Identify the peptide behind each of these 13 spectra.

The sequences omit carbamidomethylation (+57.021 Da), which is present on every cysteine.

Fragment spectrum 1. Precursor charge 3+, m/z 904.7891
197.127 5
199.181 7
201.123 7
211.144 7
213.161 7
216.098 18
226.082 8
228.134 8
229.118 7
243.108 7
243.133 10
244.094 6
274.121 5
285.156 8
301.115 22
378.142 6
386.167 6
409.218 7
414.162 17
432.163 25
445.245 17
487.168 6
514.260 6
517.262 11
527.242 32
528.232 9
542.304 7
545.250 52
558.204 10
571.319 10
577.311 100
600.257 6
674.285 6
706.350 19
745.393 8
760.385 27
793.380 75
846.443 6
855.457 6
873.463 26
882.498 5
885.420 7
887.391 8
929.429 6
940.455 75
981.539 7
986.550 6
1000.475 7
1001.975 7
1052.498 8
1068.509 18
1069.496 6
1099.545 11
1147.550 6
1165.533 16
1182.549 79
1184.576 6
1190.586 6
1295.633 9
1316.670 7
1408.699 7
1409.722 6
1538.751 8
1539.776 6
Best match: ESTNIPLYASVELINQFSEPASFR
Probability: 90%
Annotated peaks:
* 201.123 = int VE-CO
* 211.144 = int IP
* 216.098 = int TN
* 228.134 = int NI
* 229.118 = int VE
* 243.108 = int NQ
* 243.133 = int EL
* 409.218 = y3
* 414.162 = b4-H2O
* 445.245 = int PLYA
* 517.262 = a5
* 527.242 = b5-H2O
* 528.232 = b5-NH3
* 545.250 = b5
* 577.311 = y5
* 706.350 = y6
* 760.385 = y13-H2O 2+
* 793.380 = y7
* 940.455 = y8
* 1068.509 = y9
* 1165.533 = y10-NH3
* 1182.549 = y10
* 1295.633 = y11

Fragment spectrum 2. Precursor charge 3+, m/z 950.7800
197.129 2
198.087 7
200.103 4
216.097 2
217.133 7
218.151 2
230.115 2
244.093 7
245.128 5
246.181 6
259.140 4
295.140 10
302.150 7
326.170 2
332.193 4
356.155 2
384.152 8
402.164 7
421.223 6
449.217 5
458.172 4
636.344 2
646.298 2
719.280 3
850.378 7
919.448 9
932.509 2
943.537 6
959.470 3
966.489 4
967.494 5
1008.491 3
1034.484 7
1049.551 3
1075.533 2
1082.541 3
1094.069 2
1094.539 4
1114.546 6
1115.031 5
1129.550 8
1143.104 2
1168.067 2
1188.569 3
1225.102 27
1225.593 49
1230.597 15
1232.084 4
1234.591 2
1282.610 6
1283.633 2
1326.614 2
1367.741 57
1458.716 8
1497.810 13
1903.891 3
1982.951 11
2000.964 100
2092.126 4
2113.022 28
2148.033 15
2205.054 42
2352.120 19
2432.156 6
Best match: GTGADPFGFPTLTRPWDDGSNSLENAK
Probability: 90%
Annotated peaks:
* 198.087 = b3-H2O
* 216.097 = b3
* 217.133 = int PF-CO
* 218.151 = y2
* 230.115 = int TGA
* 244.093 = int EN
* 245.128 = int PF
* 302.150 = int PFG
* 332.193 = y3
* 384.152 = b5-H2O
* 402.164 = b5
* 449.217 = int PFGF
* 850.378 = b9
* 919.448 = y9
* 1034.484 = y10
* 1094.539 = y20-NH3 2+
* 1168.067 = y21-NH3 2+
* 1225.102 = y22 2+
* 1282.610 = y23 2+
* 1903.891 = y17
* 1982.951 = y18-H2O
* 2000.964 = y18
* 2148.033 = y19
* 2205.054 = y20
* 2352.120 = y21
* 2432.156 = y22-NH3

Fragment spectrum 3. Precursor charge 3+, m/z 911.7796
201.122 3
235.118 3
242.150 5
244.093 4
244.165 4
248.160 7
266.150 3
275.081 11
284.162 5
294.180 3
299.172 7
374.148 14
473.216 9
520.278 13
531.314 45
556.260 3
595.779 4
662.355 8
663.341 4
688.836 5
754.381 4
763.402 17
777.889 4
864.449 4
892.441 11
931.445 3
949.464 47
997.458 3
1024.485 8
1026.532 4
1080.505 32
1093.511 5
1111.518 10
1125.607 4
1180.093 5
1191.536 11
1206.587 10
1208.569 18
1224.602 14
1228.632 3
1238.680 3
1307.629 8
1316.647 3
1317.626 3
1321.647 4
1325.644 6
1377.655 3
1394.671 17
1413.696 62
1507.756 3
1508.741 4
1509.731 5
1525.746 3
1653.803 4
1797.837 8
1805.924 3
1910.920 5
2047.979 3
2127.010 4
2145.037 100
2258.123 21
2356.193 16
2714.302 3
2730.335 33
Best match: GLQVVEHTCSITSLQMGETMPSVTK
Probability: 99%
Annotated peaks:
* 201.122 = int SI
* 242.150 = int LQ
* 248.160 = y2
* 266.150 = int PSV-H2O
* 284.162 = int PSV
* 299.172 = b3
* 531.314 = y5
* 556.260 = b10 2+
* 595.779 = y11-H2O 2+
* 662.355 = y6
* 663.341 = b12 2+
* 754.381 = b14-H2O 2+
* 763.402 = b7
* 864.449 = b8
* 892.441 = y8
* 931.445 = y9-H2O
* 949.464 = y9
* 1024.485 = b9
* 1080.505 = y10
* 1093.511 = b10-H2O
* 1111.518 = b10
* 1191.536 = y11-NH3
* 1206.587 = b11-H2O
* 1208.569 = y11
* 1224.602 = b11
* 1307.629 = b12-H2O
* 1321.647 = y12
* 1325.644 = b12
* 1394.671 = b13-H2O
* 1507.756 = b14-H2O
* 1508.741 = b14-NH3
* 1509.731 = y14
* 1525.746 = b14
* 1653.803 = b15

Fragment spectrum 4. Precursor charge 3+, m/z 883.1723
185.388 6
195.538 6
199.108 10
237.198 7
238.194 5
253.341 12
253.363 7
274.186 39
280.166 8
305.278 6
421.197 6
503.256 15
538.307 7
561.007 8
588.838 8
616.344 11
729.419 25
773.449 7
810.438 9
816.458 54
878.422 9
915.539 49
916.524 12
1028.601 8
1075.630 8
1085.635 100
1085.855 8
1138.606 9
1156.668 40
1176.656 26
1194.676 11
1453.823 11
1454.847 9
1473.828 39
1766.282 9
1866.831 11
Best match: IPVPGILGTSASTPTVAGIVSLLNDVR
Probability: 90%
Annotated peaks:
* 199.108 = int TP
* 274.186 = y2
* 503.256 = y4
* 616.344 = y5
* 729.419 = y6
* 816.458 = y7
* 915.539 = y8
* 1028.601 = y9
* 1075.630 = b12-H2O
* 1085.635 = y10
* 1156.668 = y11
* 1176.656 = b13-H2O
* 1194.676 = b13
* 1453.823 = y14
* 1473.828 = b16-H2O

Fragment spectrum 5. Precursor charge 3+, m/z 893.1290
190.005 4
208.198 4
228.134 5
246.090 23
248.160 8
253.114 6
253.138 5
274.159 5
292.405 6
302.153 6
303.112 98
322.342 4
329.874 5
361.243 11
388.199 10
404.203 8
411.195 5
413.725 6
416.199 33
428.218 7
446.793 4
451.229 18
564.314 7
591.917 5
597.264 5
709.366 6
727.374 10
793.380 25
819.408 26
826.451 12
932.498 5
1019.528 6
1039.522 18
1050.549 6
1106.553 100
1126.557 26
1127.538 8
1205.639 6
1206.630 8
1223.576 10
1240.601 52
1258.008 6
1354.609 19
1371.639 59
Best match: QALDWLVQLYNQVSSLDDEVLTK
Probability: 90%
Annotated peaks:
* 248.160 = y2
* 361.243 = y3
* 411.195 = b4-NH3
* 428.218 = b4
* 597.264 = b5-NH3
* 709.366 = b6-H2O
* 727.374 = b6
* 819.408 = y7
* 826.451 = b7
* 932.498 = y8
* 1019.528 = y9
* 1050.549 = b9-NH3
* 1106.553 = y10
* 1205.639 = y11

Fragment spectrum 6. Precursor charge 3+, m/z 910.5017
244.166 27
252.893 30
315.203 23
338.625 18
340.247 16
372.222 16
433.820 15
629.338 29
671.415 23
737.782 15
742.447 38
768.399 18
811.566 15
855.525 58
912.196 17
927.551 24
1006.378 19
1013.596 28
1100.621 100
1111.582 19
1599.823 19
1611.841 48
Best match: ASGWGPIVTAGIFASTLSSAIASIVGAPK
Probability: 90%
Annotated peaks:
* 244.166 = y2
* 315.203 = y3
* 372.222 = y4
* 671.415 = y7
* 742.447 = y8
* 768.399 = b8
* 855.525 = y9
* 1013.596 = y11
* 1100.621 = y12
* 1611.841 = b17-H2O

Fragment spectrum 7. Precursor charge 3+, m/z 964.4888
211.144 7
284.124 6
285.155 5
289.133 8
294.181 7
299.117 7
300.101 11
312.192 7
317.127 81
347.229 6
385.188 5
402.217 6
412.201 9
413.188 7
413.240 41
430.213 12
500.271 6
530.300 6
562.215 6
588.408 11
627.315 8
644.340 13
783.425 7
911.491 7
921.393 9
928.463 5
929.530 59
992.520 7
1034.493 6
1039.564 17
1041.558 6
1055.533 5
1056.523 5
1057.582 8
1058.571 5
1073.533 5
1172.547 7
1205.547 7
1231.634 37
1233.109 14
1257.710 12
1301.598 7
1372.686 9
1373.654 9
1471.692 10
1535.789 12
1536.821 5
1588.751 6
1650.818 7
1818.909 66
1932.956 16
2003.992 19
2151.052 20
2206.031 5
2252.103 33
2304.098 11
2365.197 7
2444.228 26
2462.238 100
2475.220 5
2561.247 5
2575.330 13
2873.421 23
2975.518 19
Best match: QGMLPLTFANPADYDSIQPEDKLSLK
Probability: 99%
Annotated peaks:
* 211.144 = int LP
* 284.124 = int PAD
* 289.133 = a3
* 294.181 = int PLT-H2O
* 299.117 = b3-H2O
* 300.101 = b3-NH3
* 312.192 = int PLT
* 317.127 = b3
* 347.229 = y3
* 402.217 = a4
* 412.201 = b4-H2O
* 413.188 = b4-NH3
* 430.213 = b4
* 530.300 = int PLTFA
* 562.215 = int PADYD
* 588.408 = y5
* 644.340 = int PLTFAN
* 929.530 = y8
* 1039.564 = y9-H2O
* 1055.533 = b10-H2O
* 1056.523 = b10-NH3
* 1057.582 = y9
* 1073.533 = b10
* 1231.634 = y22 2+
* 1257.710 = y11
* 1535.789 = y13
* 1650.818 = y14
* 1818.909 = y16
* 1932.956 = y17
* 2003.992 = y18
* 2151.052 = y19
* 2252.103 = y20
* 2365.197 = y21
* 2444.228 = y22-H2O
* 2462.238 = y22
* 2575.330 = y23

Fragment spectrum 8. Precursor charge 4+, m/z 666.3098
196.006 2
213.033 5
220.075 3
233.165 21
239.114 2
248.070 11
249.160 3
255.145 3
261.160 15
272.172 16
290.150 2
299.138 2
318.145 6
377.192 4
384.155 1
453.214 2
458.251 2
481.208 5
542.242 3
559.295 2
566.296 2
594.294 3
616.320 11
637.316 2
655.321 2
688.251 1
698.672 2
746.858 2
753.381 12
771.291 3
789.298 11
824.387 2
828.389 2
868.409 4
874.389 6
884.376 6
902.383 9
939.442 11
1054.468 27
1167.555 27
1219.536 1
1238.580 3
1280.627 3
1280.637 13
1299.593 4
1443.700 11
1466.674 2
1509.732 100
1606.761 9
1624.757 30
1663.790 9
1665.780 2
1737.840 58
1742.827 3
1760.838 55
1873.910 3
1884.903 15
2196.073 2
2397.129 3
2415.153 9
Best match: SCMATHTLPGYYLLDADHGTWPR
Probability: 99%
Annotated peaks:
* 220.075 = a2
* 239.114 = int TH
* 248.070 = b2
* 255.145 = y2-NH3
* 272.172 = y2
* 318.145 = int PGY
* 377.192 = y6 2+
* 384.155 = int GYY
* 458.251 = y3
* 481.208 = int PGYY
* 559.295 = y4
* 594.294 = int PGYYL
* 616.320 = y5
* 688.251 = b6
* 753.381 = y6
* 771.291 = b7-H2O
* 789.298 = b7
* 868.409 = y7
* 874.389 = a8
* 884.376 = b8-H2O
* 902.383 = b8
* 939.442 = y8
* 1054.468 = y9
* 1167.555 = y10
* 1219.536 = b11
* 1280.637 = y11
* 1443.700 = y12
* 1606.761 = y13
* 1663.790 = y14
* 1742.827 = y15-H2O
* 1760.838 = y15
* 1873.910 = y16
* 2196.073 = y19-NH3
* 2397.129 = y21-H2O
* 2415.153 = y21

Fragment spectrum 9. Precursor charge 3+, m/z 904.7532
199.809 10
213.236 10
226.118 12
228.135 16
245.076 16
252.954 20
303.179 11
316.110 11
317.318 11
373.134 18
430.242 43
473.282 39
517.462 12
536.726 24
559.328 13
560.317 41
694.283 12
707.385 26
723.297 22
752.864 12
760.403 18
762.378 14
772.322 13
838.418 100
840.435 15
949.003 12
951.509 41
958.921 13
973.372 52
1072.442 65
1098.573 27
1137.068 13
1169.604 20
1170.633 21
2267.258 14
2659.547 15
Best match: TPECECPVVADEGVAFLMFSGLQR
Probability: 90%
Annotated peaks:
* 228.135 = int GVA
* 245.076 = int DE
* 303.179 = y2
* 373.134 = int ADEG
* 473.282 = y4
* 560.317 = y5
* 707.385 = y6
* 838.418 = y7
* 951.509 = y8
* 973.372 = b8
* 1072.442 = b9
* 1098.573 = y9
* 1169.604 = y10

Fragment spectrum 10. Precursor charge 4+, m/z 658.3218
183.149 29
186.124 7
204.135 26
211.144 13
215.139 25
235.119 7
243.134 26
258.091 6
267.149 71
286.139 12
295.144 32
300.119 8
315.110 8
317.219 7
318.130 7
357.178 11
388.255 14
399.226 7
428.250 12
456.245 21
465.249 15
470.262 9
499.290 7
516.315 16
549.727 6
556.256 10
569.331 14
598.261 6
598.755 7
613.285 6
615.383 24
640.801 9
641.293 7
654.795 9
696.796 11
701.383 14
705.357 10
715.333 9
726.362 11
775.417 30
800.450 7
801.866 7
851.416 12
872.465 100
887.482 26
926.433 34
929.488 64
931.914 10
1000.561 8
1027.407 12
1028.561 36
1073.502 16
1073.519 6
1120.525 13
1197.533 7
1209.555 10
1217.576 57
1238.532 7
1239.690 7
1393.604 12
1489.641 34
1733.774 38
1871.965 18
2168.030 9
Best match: FFAPHCESCKQPIVGPCVQAIGK
Probability: 99%
Annotated peaks:
* 183.149 = int PI-CO
* 186.124 = y2-H2O
* 204.135 = y2
* 211.144 = int PI
* 235.119 = int PH
* 258.091 = int PC
* 267.149 = a2
* 295.144 = b2
* 315.110 = int GPC
* 317.219 = y3
* 388.255 = y4
* 465.249 = y9 2+
* 499.290 = y5-NH3
* 516.315 = y5
* 556.256 = int PCVQA
* 615.383 = y6
* 696.796 = b11 2+
* 775.417 = y7
* 801.866 = b13 2+
* 872.465 = y8
* 929.488 = y9
* 1028.561 = y10
* 1489.641 = b12
* 2168.030 = y19

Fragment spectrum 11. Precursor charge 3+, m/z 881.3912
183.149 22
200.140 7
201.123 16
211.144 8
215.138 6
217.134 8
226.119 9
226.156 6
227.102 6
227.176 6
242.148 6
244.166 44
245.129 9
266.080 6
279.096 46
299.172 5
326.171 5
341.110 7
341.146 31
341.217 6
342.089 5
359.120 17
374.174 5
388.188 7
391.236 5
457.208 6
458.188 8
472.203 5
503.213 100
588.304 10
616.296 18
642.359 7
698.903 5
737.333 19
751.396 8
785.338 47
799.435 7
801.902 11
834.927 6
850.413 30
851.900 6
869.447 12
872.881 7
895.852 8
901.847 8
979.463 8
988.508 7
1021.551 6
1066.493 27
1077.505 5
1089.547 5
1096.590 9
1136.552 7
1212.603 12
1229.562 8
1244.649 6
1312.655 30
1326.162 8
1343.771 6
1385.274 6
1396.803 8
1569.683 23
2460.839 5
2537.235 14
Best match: [Gln->pyro-Glu]-QIYDIQDDVPQDYSELCDAFPK
Probability: 99%
Annotated peaks:
* 217.134 = int FP-CO
* 226.119 = int PQ
* 226.156 = y2-H2O
* 244.166 = y2
* 245.129 = int FP
* 279.096 = int YD
* 341.146 = int PQD
* 359.120 = int QDD
* 388.188 = b3
* 391.236 = y3
* 458.188 = int QDDV
* 472.203 = int DIQD
* 503.213 = b4
* 588.304 = a5
* 616.296 = b5
* 737.333 = y6
* 785.338 = y13 2+
* 850.413 = y7
* 979.463 = y8
* 1066.493 = y9
* 1229.562 = y10
* 1569.683 = y13

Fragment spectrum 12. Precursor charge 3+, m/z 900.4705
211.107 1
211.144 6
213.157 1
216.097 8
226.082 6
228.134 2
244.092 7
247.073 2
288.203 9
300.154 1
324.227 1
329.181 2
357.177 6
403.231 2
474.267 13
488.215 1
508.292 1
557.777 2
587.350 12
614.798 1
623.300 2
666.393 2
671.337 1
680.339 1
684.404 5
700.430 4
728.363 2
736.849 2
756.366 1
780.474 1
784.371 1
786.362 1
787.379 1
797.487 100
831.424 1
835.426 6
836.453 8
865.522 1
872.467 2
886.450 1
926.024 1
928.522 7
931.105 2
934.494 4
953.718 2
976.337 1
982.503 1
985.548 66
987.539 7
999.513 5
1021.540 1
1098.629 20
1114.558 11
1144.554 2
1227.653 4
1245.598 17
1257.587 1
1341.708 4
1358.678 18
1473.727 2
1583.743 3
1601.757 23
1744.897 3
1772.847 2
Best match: TNLSIGHLYDMLNELGMPLIADRL
Probability: 99%
Annotated peaks:
* 211.144 = int PL
* 216.097 = b2
* 226.082 = int NE-H2O
* 228.134 = int NL
* 244.092 = int NE
* 247.073 = int DM
* 288.203 = y2
* 300.154 = int ELG
* 324.227 = int PLI
* 329.181 = b3
* 357.177 = int LNE
* 403.231 = y3
* 474.267 = y4
* 488.215 = int MLNE
* 557.777 = b10 2+
* 587.350 = y5
* 614.798 = b11-NH3 2+
* 623.300 = b11 2+
* 666.393 = int PLIADR
* 671.337 = b12-NH3 2+
* 700.430 = y6
* 728.363 = b13-NH3 2+
* 780.474 = y7-NH3
* 797.487 = y7
* 836.453 = b8
* 886.450 = b16 2+
* 928.522 = y8
* 982.503 = b9-NH3
* 985.548 = y9
* 999.513 = b9
* 1098.629 = y10
* 1114.558 = b10
* 1227.653 = y11
* 1245.598 = b11
* 1341.708 = y12
* 1358.678 = b12
* 1583.743 = b14-H2O
* 1601.757 = b14

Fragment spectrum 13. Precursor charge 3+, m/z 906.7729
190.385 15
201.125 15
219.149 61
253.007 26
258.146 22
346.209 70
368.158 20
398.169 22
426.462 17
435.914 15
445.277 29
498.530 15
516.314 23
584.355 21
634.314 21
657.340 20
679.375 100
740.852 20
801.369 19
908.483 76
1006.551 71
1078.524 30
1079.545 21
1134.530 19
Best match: YSPDGQFLAVGSNDNFVDIYAVAQK
Probability: 90%
Annotated peaks:
* 258.146 = y2-NH3
* 346.209 = y3
* 398.169 = int PDGQ
* 445.277 = y4
* 516.314 = y5
* 679.375 = y6
* 1006.551 = y9
* 1078.524 = b10

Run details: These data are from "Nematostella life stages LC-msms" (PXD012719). The sample was prepared from Nematostella vectensis. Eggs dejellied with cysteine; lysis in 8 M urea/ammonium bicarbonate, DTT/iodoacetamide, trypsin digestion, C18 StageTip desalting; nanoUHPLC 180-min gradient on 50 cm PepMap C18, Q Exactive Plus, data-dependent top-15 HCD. The protein sample was treated with trypsin for digestion. Peaks come from MaxQuant's processed lists, in which most multiply charged fragments are given as 1+.